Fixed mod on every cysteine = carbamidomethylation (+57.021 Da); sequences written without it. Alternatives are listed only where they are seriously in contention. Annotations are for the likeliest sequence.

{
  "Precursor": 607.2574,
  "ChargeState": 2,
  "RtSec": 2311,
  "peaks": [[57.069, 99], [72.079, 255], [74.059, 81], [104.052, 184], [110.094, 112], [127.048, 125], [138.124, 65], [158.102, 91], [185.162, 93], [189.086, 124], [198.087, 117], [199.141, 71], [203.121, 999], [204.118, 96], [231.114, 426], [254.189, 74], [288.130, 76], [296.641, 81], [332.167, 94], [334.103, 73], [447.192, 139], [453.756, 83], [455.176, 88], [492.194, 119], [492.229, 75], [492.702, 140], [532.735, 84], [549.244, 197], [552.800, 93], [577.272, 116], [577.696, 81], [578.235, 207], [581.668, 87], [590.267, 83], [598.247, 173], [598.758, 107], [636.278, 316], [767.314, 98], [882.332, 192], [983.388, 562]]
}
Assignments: 72.079 is imm. V, 74.059 is imm. T, 104.052 is imm. M, 203.121 is a2, 231.114 is b2, 332.167 is b3, 334.103 is int(DMS), 447.192 is b4, 492.194 is y9 2+, 492.229 is y4, 532.735 is y10-H2O 2+, 549.244 is y5, 578.235 is b5, 598.247 is precursor-H2O 2+, 636.278 is y6, 767.314 is y7, 882.332 is y8, 983.388 is y9
Candidates, best first:
- MVTDMSGMADR: confident
Mods: none
Formula: C46H80N14O18S3
Monoisotopic mass: 1212.4937 Da
Precursor mass error: +5.4 ppm
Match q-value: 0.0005
Taxon: Haloferax mediterranei
Neutral mass: 1212.500 Da

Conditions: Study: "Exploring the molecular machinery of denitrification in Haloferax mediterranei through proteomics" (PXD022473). The biological source of the sample is Haloferax mediterranei ATCC 33500. Recorded for this sample: strain: R-4 (ATCC 33500); material: membrane fraction (detergent micelles); genotype: wild type; treatment: anaerobic with 50 mM nitrate (denitrifying); time: 6 days anaerobic incubation; medium: 20% salt water with 0.5% yeast extract; extract: Triton X-100 solubilised membrane proteins; method: reversed-phase peptide LC, positive ESI QTOF, Auto MS/MS. Proteolysis was carried out with trypsin. Tandem mass spectra were obtained by CID.